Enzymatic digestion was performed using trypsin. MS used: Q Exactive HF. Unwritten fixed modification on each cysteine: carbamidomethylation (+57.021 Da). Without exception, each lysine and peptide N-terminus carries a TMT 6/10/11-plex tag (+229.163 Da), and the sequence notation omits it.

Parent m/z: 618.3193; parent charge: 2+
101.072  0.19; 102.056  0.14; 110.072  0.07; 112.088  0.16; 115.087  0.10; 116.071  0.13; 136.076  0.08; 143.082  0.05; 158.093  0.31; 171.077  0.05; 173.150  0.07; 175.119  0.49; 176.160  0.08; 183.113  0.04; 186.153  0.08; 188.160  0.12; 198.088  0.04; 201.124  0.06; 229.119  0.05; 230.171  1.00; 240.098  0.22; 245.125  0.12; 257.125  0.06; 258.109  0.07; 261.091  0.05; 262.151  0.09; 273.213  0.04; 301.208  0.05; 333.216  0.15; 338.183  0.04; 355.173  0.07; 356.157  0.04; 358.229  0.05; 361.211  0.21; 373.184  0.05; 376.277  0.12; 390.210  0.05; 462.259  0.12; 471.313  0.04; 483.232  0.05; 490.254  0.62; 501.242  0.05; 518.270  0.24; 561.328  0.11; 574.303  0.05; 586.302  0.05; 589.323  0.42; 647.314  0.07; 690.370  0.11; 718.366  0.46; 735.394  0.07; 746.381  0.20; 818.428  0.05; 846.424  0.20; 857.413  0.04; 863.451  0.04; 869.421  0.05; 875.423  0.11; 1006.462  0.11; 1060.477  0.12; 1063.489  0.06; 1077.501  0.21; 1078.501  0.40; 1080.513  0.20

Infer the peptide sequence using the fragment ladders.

Precursor neutral mass is 1234.624 Da (m/z 618.3193, charge state 2+).

Here is the y series, read from the C-terminus and starting from water plus a proton (19.018):
y1 175.119: +156.101 = R
y2 262.151: +87.032 = S
y3 390.210: +128.059 = Q
y4 518.270: +128.060 = Q
y5 647.314: +129.044 = E
y6 746.381: +99.067 = V
y7 875.423: +129.042 = E
The gap from the last y ion to the whole peptide (MH+) is 360.21, which corresponds to M with the terminal +229.16

Series: b; read from: N-terminus; start: a proton (1.007):
b1 361.211: +360.204 = M with the terminal +229.16
b2 490.254: +129.043 = E
b3 589.323: +99.069 = V
b4 718.366: +129.043 = E
b5 846.424: +128.058 = Q
From the last b ion to the whole peptide (MH+ - H2O): 371.20 = an unassigned stretch

MEVEQQSR matches; calculated mass 1234.618 Da.

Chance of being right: 99%
Assigned peaks: y1 at 175.119 | y2 at 262.151 | y3 at 390.210 | y4 at 518.270 | y5 at 647.314 | y6 at 746.381 | y7 at 875.423 | b1 at 361.211 | b2 at 490.254 | b3 at 589.323 | b4 at 718.366 | b5 at 846.424 | y1-NH3 at 158.093 | y2-NH3 at 245.125 | y3-NH3 at 373.184 | y4-NH3 at 501.242 | y7-H2O at 857.413 | a1 at 333.216 | a2 at 462.259 | a3 at 561.328 | a4 at 690.370 | a5 at 818.428 | EV-CO internal at 201.124 | EV internal at 229.119 | EQ-H2O internal at 240.098 | QQ internal at 257.125 | EQ internal at 258.109 | immonium Q at 101.072 | immonium E at 102.056 | immonium R-NH3 at 112.088 | cleaved tag at 230.171